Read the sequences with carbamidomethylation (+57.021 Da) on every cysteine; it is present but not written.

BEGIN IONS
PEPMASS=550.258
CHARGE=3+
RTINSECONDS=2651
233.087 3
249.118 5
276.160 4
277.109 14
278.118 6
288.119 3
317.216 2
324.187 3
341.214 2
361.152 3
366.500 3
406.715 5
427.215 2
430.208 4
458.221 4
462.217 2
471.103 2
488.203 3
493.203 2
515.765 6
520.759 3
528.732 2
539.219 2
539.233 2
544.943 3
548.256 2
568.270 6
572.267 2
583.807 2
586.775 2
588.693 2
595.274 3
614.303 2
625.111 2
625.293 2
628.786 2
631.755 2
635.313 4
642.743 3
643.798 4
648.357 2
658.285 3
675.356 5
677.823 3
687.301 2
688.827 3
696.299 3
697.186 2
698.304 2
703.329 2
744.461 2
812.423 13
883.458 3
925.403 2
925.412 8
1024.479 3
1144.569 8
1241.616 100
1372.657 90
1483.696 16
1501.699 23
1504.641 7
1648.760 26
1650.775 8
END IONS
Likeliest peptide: FEMPNFAHGTEAVAK [firm]
Modified residues: none
Formula: C74H109N19O22S
Bond coverage: 9 of 14
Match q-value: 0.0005
Measured neutral mass: 1647.752 Da
Cleavage: one end was not made by the enzyme
Order not shown by the fragments: G9-A12, V13-K15
Fragment matches:
1241.616  y12
1372.657  y13
1648.760  p
1501.699  y14
1483.696  y14-H2O
812.423  y8
1144.569  y11
515.765  y10++
406.715  y8++
249.118  a2
675.356  y7
430.208  internal PNFA
458.221  y13+++
677.823  y13-H2O++
883.458  y9
288.119  internal GTE
317.216  y3

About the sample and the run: Digestion protease: trypsin.